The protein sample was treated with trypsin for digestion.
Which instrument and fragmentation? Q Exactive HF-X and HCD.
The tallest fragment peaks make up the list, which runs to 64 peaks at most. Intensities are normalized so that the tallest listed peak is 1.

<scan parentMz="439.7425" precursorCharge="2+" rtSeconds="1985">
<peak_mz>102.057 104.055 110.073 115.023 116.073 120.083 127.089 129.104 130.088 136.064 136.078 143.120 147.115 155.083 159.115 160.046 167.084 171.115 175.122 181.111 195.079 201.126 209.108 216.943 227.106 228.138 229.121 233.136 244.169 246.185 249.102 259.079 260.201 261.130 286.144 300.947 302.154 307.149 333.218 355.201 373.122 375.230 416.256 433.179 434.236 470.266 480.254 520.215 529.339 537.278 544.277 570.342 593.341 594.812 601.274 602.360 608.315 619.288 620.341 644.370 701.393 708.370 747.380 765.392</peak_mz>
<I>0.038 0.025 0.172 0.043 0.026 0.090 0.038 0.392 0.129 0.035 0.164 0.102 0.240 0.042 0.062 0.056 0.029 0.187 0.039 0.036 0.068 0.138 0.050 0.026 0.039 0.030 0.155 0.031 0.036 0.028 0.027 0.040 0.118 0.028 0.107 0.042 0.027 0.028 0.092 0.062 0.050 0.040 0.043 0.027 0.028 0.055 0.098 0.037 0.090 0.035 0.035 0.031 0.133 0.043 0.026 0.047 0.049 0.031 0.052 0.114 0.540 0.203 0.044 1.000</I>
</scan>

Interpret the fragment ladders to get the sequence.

The neutral mass calculated from the precursor m/z 439.7425 and charge 2+ is 877.470 Da.

y series read C-terminus first; origin at water plus a proton (19.018):
y1 147.115: +128.097 = K
y2 246.185: +99.070 = V
y3 333.218: +87.033 = S
y4 480.254: +147.036 = M(+15.99)
y5 593.341: +113.087 = L/I
y6 708.370: +115.029 = D
y7 765.392: +57.022 = G
Going from the last y ion to the whole peptide (MH+): 113.09 = L/I

Reading the b ions from the N-terminus, with a proton (1.007) as the start:
b2 171.115: +170.108 = maybe A + V, or G + L/I; order not shown
b3 286.144: +115.029 = D

Assigned peptide IGDIM[Oxidation]SVK, theoretical mass 877.458 Da. Note that the steps do not separate L from I.

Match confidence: firm, 99%
Fragment assignments: immonium M (104.06); y1-H2O (129.10); y1-NH3 (130.09); a2 (143.12); y1 (147.12); b2 (171.12); internal-DI-CO (201.13); internal-DI (229.12); internal-IM[Oxidation]-CO (233.14); y2 (246.19); internal-IM[Oxidation] (261.13); b3 (286.14); y3 (333.22); y4-CH4SO (416.26); internal-GDIM[Oxidation] (433.18); y4 (480.25); y5-CH4SO (529.34); y5 (593.34); y6-CH4SO (644.37); y7-CH4SO (701.39); y6 (708.37); y7-H2O (747.38); y7 (765.39)